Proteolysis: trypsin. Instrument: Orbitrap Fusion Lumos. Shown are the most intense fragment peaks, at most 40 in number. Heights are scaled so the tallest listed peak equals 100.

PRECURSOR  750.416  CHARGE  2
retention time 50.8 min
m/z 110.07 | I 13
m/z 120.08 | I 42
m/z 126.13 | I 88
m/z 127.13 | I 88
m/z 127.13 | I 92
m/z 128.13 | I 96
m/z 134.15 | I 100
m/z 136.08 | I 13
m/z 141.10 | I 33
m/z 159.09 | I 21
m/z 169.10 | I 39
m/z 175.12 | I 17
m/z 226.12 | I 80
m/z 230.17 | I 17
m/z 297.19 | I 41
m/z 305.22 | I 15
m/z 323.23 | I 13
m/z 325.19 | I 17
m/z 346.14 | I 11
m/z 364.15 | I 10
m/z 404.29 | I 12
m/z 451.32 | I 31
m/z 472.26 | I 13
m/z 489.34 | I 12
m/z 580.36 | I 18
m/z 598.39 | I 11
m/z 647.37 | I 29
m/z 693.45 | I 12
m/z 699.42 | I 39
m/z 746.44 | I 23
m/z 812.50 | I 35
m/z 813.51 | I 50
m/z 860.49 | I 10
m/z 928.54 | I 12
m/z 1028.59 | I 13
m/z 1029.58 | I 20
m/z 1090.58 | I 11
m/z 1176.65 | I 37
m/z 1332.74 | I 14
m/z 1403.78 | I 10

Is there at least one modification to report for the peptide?
No modification to report.

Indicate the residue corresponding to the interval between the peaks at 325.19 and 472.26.
A residue mass of 147.07, that of phenylalanine (F), matches the observed gap of 147.07.

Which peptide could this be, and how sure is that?
PAGVFTDIPISNIR (0.99)

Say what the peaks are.
175.12 y1 | 699.42 y6 | 812.50 y7 | 1028.59 y9 | 169.10 b2 | 226.12 b3 | 325.19 b4 | 472.26 b5 | 141.10 a2 | 297.19 a4 | 346.14 internal FTD-H2O | 364.15 internal FTD | 120.08 imm. F

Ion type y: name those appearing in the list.
y1, y6, y7 and y9.

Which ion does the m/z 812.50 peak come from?
That's y7 at m/z 812.50, in other words the last 7 residues (IPISNIR), charge 1+.

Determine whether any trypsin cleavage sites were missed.
It has none.

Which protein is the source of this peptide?
Dihydrolipoyllysine-residue acetyltransferase component of pyruvate dehydrogenase complex, mitochondrial (Dlat, Q8BMF4), residues 411 to 424.